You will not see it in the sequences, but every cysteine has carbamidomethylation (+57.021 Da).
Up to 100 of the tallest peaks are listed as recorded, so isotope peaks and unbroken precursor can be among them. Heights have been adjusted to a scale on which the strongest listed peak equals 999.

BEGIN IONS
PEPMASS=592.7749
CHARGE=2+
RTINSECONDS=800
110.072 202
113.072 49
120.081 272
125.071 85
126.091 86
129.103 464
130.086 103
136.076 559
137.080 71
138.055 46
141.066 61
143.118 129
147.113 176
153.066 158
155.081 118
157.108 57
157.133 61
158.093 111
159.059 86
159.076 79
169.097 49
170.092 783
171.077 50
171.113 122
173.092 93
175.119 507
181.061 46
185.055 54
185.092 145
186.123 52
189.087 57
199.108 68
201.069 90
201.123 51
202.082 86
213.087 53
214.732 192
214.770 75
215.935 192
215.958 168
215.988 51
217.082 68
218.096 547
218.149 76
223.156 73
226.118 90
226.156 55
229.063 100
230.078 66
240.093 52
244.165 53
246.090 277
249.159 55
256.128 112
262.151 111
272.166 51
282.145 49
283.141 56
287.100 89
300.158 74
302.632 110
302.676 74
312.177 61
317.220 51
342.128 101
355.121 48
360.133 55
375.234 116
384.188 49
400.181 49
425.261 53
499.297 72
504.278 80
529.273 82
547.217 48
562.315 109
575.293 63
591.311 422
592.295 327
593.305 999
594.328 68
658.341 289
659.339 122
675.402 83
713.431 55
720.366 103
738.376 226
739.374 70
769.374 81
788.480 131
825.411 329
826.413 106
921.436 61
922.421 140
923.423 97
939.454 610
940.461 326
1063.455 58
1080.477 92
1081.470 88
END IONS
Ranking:
1. NMNSFSEISR [99%]
PTMs: none | Error: +5.1 ppm | Share of listed intensity explained: 30% | Cleavages seen: 7 of 9 | Protein match: Glutamyl-tRNA(Gln) amidotransferase subunit B, chloroplastic/mitochondrial (LOC100835563, I1ILA4) | Location: 283-292 | Protein's organism: Brachypodium distachyon | Observed mass: 1183.535 Da | Order taken from the database: N1-M2, F5-S6
Peak assignments: 175.119: y1 | 262.151: y2 | 375.234: y3 | 504.278: y4 | 738.376: y6 | 825.411: y7 | 939.454: y8 | 246.090: b2 | 360.133: b3 | 157.108: y1-H2O | 158.093: y1-NH3 | 720.366: y6-H2O | 921.436: y8-H2O | 922.421: y8-NH3 | 229.063: b2-NH3 | 218.096: a2 | 120.081: imm(F) | 739.374: y6 iso1 | 826.413: y7 iso1 | 923.423: y8-NH3 iso1 | 940.461: y8 iso1

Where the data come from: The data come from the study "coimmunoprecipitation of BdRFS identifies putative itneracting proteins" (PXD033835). Organism(s): Brachypodium distachyon. The peptides come from proteins digested with trypsin. Fragmentation: HCD; instrument: Q Exactive HF.